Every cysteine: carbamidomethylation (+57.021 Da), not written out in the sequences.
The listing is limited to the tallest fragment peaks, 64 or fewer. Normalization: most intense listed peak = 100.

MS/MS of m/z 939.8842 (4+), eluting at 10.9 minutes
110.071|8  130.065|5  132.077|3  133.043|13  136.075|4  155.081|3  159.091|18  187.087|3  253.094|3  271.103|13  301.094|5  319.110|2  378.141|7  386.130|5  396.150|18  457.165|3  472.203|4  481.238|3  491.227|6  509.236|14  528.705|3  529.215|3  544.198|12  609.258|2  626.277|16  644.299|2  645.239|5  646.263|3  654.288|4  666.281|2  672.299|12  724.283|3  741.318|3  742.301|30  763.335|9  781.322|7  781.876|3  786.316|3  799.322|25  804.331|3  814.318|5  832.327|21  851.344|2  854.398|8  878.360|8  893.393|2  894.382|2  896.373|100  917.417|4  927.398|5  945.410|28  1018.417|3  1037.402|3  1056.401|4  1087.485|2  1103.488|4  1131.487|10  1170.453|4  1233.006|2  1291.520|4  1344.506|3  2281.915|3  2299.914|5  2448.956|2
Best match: EEHLYCIWCGTAYEDKEDLSSNCPGPTSADHD (very strong, 99%)
Chemical formula: C157H226N42O60S3 | Calculated monoisotopic mass: 3755.5087 Da | Matched intensity: 83% | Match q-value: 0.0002 | Precursor neutral mass: 3755.508 Da | Order not fixed by the main ion series: E1-H3, G10-D18, H31-D32
Fragment assignments: 110.071 [immonium H], 133.043 [immonium C(cam)], 136.075 [immonium Y], 155.081 [PG internal], 159.091 [immonium W], 253.094 [y2-H2O], 271.103 [y2], 378.141 [b3-H2O], 386.130 [y3], 396.150 [b3], 457.165 [y4], 472.203 [PTSAD internal], 481.238 [a4], 491.227 [b4-H2O], 509.236 [b4], 528.705 [y10^2], 544.198 [y5], 609.258 [PTSADH internal], 644.299 [a5], 645.239 [y6], 646.263 [b9^2], 654.288 [b5-H2O], 672.299 [b5], 724.283 [y7-H2O], 742.301 [y7], 799.322 [y8], 804.331 [a6], 814.318 [b6-H2O], 832.327 [b6], 878.360 [y9-H2O], 896.373 [y9], 917.417 [a7], 927.398 [b7-H2O], 945.410 [b7], 1056.401 [y10], 1103.488 [a8], 1131.487 [b8], 1170.453 [y11], 1291.520 [b9], 1344.506 [y13], 2281.915 [b18-H2O], 2299.914 [b18], 2448.956 [y23-NH3]

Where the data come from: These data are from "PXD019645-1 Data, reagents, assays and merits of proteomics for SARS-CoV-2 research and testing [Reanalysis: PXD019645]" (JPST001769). The proteins underwent trypsin digestion. The mass spectrometer used for acquisition was Orbitrap Fusion Lumos.